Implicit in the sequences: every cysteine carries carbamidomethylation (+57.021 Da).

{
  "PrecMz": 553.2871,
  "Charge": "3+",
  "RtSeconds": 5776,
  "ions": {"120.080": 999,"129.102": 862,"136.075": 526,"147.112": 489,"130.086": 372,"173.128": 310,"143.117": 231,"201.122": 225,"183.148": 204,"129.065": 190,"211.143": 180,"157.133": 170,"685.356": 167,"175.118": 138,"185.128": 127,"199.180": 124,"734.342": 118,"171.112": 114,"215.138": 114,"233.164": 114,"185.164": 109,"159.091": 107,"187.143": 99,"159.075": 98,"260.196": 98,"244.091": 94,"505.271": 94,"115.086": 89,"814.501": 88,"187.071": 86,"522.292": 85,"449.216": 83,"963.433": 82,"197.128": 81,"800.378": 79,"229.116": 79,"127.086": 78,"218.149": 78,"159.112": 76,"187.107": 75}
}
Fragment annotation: 147.112 is y1; 260.196 is y2; 522.292 is y4; 685.356 is y5; 800.378 is y6; 963.433 is y7; 129.065 is b2; 244.091 is b3; 129.102 is y1-H2O; 130.086 is y1-NH3; 505.271 is y4-NH3; 183.148 is internal PL-CO; 211.143 is internal PL; 120.080 is imm. F; 136.075 is imm. Y
Assignment: AGDPLIKYDYDFLK
Certainty: firm, 99%
Alternative assignments: none
Elemental formula: C79H116N16O23 | Calculated mass: 1656.8399 Da | Precursor error: -0.3 ppm | Bonds covered: 8 of 13 | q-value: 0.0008 | Residues whose order the peaks leave open: A1-G2, P4-K7, D11-F12

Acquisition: For digestion, trypsin was used. The mass spectrometer used was Q Exactive Plus, with HCD as the fragmentation method.